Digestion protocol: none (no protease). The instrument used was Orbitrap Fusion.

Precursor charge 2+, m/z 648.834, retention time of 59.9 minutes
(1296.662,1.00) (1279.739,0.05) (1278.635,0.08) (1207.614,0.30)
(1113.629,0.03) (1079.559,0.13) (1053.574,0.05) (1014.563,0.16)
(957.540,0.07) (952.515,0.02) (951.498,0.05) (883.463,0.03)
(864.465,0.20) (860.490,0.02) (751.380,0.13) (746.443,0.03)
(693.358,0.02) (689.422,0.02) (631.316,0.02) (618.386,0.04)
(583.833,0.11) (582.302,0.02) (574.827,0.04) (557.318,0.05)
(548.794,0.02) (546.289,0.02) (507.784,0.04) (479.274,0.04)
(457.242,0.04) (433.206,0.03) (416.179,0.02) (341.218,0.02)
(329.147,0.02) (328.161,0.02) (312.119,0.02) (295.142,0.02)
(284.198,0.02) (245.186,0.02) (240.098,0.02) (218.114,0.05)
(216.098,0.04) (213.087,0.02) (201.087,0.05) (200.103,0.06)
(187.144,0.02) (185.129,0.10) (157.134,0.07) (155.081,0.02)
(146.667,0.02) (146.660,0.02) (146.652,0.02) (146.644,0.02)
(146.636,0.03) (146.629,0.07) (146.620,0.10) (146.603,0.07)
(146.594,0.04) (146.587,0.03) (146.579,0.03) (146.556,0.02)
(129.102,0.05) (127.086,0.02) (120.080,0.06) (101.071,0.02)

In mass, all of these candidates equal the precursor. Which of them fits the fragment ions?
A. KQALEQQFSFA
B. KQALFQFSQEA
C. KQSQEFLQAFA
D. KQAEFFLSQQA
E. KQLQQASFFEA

D

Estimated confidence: almost certain
Peak annotations:
101.071	imm Q
120.080	imm F
200.103	y2-H2O+
201.087	y2-NH3+
218.114	y2+
328.161	y3-H2O+
329.147	y3-NH3+
416.179	y4-NH3+
433.206	y4+
457.242	b4+
546.289	y5+
693.358	y6+
751.380	b6+
864.465	b7+
951.498	b8+
1079.559	b9+
1207.614	b10+
1296.662	p+